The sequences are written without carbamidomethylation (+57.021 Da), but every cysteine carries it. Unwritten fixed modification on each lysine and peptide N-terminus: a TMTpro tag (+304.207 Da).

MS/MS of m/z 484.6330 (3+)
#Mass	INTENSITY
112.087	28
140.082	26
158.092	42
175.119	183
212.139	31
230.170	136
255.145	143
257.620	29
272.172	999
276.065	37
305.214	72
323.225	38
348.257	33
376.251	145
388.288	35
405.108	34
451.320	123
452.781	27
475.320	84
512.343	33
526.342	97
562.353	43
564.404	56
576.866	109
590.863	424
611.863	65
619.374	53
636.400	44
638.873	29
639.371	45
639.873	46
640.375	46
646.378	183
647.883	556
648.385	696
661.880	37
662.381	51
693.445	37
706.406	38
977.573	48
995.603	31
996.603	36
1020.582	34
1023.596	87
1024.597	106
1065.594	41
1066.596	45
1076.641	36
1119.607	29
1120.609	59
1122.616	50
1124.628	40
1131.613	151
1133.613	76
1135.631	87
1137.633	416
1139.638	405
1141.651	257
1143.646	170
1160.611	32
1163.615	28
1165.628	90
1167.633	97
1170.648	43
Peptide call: AVSGKEPR (prob. 99%)
PTMs: only the fixed ones
Chemical formula: C51[13C]14H112N14[15N]4O18
Share of listed intensity explained: 33%
Backbone bonds with an ion: 7 of 7
Protein match: 26S proteasome non-ATPase regulatory subunit 3 (Psmd3, P14685)
Position in protein: 81-88
Organism: Mus musculus
Neutral mass: 1450.877 Da
Stretches of unproven order: none
Annotated peaks: 175.119 [y1+]; 272.172 [y2+]; 977.573 [y6+]; 1076.641 [y7+]; 376.251 [b1+]; 475.320 [b2+]; 562.353 [b3+]; 619.374 [b4+]; 526.342 [b5++]; 590.863 [b6++]; 158.092 [y1-NH3+]; 255.145 [y2-NH3+]; 348.257 [a1+]; 706.406 [internal SGKE]; 112.087 [R-NH3 immonium]; 305.214 [cleaved tag]

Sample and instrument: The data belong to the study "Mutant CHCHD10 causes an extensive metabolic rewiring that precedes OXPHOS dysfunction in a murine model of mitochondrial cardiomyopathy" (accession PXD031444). Species: Mus musculus. Conditions of this sample: material: heart. Peptides were produced with trypsin as the protease. Instrument: Orbitrap Fusion Lumos (fragmentation by HCD).